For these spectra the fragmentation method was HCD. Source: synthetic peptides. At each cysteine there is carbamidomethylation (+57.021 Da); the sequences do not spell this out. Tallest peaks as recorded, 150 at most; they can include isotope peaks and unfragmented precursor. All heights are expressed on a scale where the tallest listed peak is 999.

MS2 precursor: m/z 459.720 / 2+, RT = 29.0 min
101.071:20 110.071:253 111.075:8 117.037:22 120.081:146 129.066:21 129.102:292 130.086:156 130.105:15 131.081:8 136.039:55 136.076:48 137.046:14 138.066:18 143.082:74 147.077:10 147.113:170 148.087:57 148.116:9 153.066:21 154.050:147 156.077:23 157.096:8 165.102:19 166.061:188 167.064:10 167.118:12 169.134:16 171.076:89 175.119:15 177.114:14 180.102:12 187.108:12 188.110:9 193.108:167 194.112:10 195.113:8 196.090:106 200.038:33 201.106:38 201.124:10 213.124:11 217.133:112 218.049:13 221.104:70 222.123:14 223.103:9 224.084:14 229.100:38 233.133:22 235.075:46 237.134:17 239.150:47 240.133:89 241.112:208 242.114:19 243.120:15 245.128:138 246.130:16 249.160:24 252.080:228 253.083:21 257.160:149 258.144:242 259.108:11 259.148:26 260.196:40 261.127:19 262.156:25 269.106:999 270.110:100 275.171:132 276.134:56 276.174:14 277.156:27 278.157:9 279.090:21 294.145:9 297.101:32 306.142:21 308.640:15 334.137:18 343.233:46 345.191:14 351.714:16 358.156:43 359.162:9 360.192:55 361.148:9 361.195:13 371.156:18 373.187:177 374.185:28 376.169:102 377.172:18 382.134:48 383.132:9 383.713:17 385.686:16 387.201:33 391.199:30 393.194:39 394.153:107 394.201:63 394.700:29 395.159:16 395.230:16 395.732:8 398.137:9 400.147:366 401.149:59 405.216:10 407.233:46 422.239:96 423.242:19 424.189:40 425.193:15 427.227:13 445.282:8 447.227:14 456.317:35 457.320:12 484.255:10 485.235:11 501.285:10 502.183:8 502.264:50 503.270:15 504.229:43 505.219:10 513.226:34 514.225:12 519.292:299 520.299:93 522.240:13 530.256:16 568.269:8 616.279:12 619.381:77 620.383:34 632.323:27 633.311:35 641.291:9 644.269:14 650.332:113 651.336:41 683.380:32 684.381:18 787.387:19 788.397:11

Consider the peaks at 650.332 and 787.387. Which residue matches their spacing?
The gap equals 137.055 and corresponds to histidine (H), which has a residue mass of 137.059.

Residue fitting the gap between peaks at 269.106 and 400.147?
Delta = 131.041; match: methionine (M) (residue mass 131.040).

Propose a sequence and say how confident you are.
  MHMPFQK	0.99

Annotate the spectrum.
101.071 -> immonium Q, 110.071 -> immonium H, 111.075 -> immonium H 13C, 120.081 -> immonium F, 129.102 -> y1-18, 130.086 -> y1-17, 130.105 -> y1-18 13C, 147.113 -> y1, 148.116 -> y1 13C, 201.106 -> internal MP-28, 217.133 -> internal PF-28, 229.100 -> internal MP, 241.112 -> a2, 242.114 -> a2 13C, 245.128 -> internal PF, 246.130 -> internal PF 13C, 257.160 -> y2-18, 258.144 -> y2-17, 259.148 -> y2-17 13C, 269.106 -> b2, 270.110 -> b2 13C, 275.171 -> y2, 276.134 -> internal FQ, 276.174 -> y2 13C, 373.187 -> internal PFQ, 376.169 -> internal MPF, 377.172 -> internal MPF 13C, 382.134 -> b3-18, 385.686 -> y6-17^2, 394.201 -> y6^2, 394.700 -> y6^2 13C, 400.147 -> b3, 401.149 -> b3 13C, 405.216 -> y3-17, 422.239 -> y3, 423.242 -> y3 13C, 501.285 -> y4-18, 502.264 -> y4-17, 503.270 -> y4-17 13C, 504.229 -> internal MPFQ, 513.226 -> internal HMPF, 514.225 -> internal HMPF 13C, 519.292 -> y4, 520.299 -> y4 13C, 633.311 -> y5-17, 644.269 -> b5, 650.332 -> y5, 651.336 -> y5 13C, 787.387 -> y6, 788.397 -> y6 13C

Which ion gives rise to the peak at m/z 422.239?
It is y3 at m/z 422.239: the last 3 residues (FQK), charge 1+.